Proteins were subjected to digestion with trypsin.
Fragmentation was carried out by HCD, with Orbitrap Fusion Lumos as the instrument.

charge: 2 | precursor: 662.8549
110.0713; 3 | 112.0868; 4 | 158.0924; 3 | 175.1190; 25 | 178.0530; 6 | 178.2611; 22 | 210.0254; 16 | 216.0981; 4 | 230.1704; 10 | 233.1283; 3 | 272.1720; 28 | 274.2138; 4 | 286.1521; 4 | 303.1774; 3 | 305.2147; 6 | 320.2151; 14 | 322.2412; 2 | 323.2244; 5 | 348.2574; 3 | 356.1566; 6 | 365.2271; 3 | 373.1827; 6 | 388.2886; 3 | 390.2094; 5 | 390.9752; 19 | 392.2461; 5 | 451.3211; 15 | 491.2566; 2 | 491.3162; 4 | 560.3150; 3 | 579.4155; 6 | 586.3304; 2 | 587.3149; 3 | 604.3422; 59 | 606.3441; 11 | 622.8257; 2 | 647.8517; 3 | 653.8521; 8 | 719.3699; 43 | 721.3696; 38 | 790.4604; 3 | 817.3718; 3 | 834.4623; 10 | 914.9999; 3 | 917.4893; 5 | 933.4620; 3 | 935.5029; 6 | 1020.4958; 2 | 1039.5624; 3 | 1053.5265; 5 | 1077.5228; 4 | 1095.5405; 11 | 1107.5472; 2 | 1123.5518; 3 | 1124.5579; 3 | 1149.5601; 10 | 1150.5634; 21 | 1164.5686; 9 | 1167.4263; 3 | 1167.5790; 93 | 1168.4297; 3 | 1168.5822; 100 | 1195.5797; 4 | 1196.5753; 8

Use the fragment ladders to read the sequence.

The precursor m/z of 662.8549 at charge 2+ translates to a neutral mass of 1323.695 Da.

Start at 19.018 (water plus a proton) and follow the y series from the C-terminus:
y1 175.1190: +156.1012 = R
y2 303.1774: +128.0584 = Q
y3 390.2094: +87.0320 = S
y4 491.2566: +101.0472 = T
y5 604.3422: +113.0856 = L/I
y6 719.3699: +115.0277 = D
y8 933.4620: +214.0921 = a gap that could be D + V
End of the y ladder to MH+: 391.24 = S with the terminal +304.21

b ions read from the N-terminal end; the starting point is a proton (1.007):
b1 392.2461: +391.2388 = S with the terminal +304.21
b2 491.3162: +99.0701 = V
b3 606.3441: +115.0279 = tentatively D
b4 721.3696: +115.0255 = D
b5 834.4623: +113.0927 = L/I
b6 935.5029: +101.0406 = T
Between the last b ion and the whole peptide (MH+ - H2O): 371.19 = residues not identified by this step

These singly charged ions give only part of the sequence: (tmtpro)-SV[115.0279 Da]DLTSQR. Read L as L or I.

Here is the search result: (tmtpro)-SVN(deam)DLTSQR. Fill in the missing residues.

115.0279 = N(deam) (calculated 115.027)
The peptide's calculated mass is 1323.695 Da.

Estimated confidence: very high, 99%
Annotation: imm(R-NH3) = 112.09, y1-NH3 = 158.09, y1 = 175.12, y2-NH3 = 286.15, y2 = 303.18, tag ion = 305.21, y3-NH3 = 373.18, y3 = 390.21, b1 = 392.25, y4 = 491.26, b2 = 491.32, y5-H2O = 586.33, y5-NH3 = 587.31, y5 = 604.34, b3 = 606.34, precursor-H2O++ = 653.85, y6 = 719.37, b4 = 721.37, y7-NH3 = 817.37, b5 = 834.46, b6-H2O = 917.49, y8 = 933.46, b6 = 935.50